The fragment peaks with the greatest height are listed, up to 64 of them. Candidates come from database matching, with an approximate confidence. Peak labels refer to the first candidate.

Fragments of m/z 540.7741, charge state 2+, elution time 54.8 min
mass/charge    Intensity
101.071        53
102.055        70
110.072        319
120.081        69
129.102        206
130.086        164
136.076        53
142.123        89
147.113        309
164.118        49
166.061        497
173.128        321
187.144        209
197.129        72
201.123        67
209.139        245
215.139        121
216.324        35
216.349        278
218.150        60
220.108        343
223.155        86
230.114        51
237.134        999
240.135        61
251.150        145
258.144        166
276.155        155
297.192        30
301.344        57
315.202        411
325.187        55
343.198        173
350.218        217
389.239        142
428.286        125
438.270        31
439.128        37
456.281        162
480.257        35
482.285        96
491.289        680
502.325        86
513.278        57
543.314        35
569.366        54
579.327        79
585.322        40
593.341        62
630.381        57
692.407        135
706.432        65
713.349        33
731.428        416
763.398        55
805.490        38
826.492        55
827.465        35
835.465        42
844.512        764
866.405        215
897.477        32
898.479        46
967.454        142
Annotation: y1 (147.113), y2 (218.150), y3 (315.202), y4 (428.286), y5 (543.314), y7 (763.398), y8 (866.405), y9 (967.454), b2 (215.139), y1-H2O (129.102), y1-NH3 (130.086), y2-NH3 (201.123), y3-H2O (297.192), b2-H2O (197.129), a2 (187.144), internal-CGYD (439.128), immonium Y (136.076)
Plausible peptides:
1. ITCGYDLPAK (almost certain)
PTMs: none; Chemical formula: C48H77N11O15S; Precursor mass error: +1.4 ppm; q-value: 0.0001; From protein: ADP-ribose glycohydrolase MACROD2 (Macrod2, Q3UYG8); Position in protein: 130-139; Protein's organism: Mus musculus; Residues the ladder does not order: G4-Y5
Another precursor seems to contribute: VHLTQLLEK (2+), giving b2 (237.134), y2 (276.155), b3 (350.218), y3 (389.239), y4 (502.325), b5 (579.327), y5 (630.381), b6 (692.407), y6 (731.428), b7 (805.490), y7 (844.512)

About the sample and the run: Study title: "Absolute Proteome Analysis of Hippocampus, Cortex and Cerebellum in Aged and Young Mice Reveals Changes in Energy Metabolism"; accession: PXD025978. In terms of species, the sample is from Mus musculus. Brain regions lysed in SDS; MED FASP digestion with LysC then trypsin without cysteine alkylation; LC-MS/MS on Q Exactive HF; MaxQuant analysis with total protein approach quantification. Sample details: strain: C57BL/10J; extract: SDS lysate, MED FASP LysC and trypsin digest. The proteins had been digested by trypsin. Instrument: Q Exactive HF (fragmentation by HCD).